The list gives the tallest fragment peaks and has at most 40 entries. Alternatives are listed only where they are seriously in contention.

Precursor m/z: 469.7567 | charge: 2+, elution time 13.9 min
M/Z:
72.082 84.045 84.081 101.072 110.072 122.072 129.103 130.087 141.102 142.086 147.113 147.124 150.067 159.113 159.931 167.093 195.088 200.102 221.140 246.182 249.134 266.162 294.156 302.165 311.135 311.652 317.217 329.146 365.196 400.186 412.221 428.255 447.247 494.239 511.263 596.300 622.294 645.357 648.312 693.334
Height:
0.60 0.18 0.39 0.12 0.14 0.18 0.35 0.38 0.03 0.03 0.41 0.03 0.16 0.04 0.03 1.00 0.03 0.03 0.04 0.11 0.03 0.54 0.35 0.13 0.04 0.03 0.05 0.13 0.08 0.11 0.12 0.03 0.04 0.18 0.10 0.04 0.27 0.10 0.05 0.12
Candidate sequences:
1) [Carbamidomethyl]-HVAEQAVK, possible
2) H[Carbamidomethyl]VAEQAVK, possible
Neutral mass: 937.499 Da
Annotated peaks under the best match:
72.082 → immonium V
84.045 → immonium E-H2O
84.081 → immonium K-NH3
101.072 → immonium Q
110.072 → immonium H
129.103 → y1-H2O
130.087 → y1-NH3
147.113 → y1
167.093 → a1
195.088 → b1
200.102 → internal QA
246.182 → y2
266.162 → a2
294.156 → b2
311.135 → internal AEQ-H2O
311.652 → b5 2+
317.217 → y3
329.146 → internal AEQ
365.196 → b3
400.186 → internal AEQA
428.255 → y4-NH3
494.239 → b4
622.294 → b5
645.357 → y6
693.334 → b6

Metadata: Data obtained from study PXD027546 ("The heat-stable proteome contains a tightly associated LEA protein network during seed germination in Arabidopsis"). Organism of origin: Arabidopsis thaliana. Conditions of this sample: strain: Col-0; genotype: wild type; extract: heat-stable protein fraction. The peptides result from digestion with trypsin. MS instrument: Q Exactive HF | fragmentation: HCD.